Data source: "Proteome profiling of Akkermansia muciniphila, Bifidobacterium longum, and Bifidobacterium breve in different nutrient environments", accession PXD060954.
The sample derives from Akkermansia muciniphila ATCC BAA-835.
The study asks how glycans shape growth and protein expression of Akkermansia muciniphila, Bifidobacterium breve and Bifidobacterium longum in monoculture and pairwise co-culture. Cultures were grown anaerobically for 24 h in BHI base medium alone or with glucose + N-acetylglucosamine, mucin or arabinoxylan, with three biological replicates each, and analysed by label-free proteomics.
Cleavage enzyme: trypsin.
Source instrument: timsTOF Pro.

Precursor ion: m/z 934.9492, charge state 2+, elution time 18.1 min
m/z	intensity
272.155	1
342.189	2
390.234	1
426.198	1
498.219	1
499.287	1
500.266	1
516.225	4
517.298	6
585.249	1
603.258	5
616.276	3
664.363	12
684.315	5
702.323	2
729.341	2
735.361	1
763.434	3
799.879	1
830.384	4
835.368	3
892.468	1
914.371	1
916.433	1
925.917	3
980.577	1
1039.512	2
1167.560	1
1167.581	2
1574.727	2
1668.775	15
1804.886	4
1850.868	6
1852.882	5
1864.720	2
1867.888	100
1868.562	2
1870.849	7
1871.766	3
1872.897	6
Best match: TVAEDSVQM(ox)EVFQIEK - secure
Mods: oxidation on M9
Chemical formula: C80H129N19O30S
Calculated monoisotopic mass: 1867.8873 Da
Error: -1.9 ppm
Matched intensity: 30%
Protein match: MotA/TolQ/ExbB proton channel (Amuc_0287, B2UMS3)
Precursor neutral mass: 1867.884 Da
Residues whose order the peaks leave open: T1-V2, E4-D5, Q13-K16
Fragment annotation:
* 272.155 = b3
* 498.219 = b5-H2O
* 499.287 = y4-H2O
* 500.266 = y4-NH3
* 516.225 = b5
* 517.298 = y4
* 585.249 = b6-H2O
* 603.258 = b6
* 664.363 = y5
* 684.315 = b7-H2O
* 702.323 = b7
* 763.434 = y6
* 830.384 = b8
* 892.468 = y7
* 1039.512 = y8
* 1167.581 = y9
* 1668.775 = y14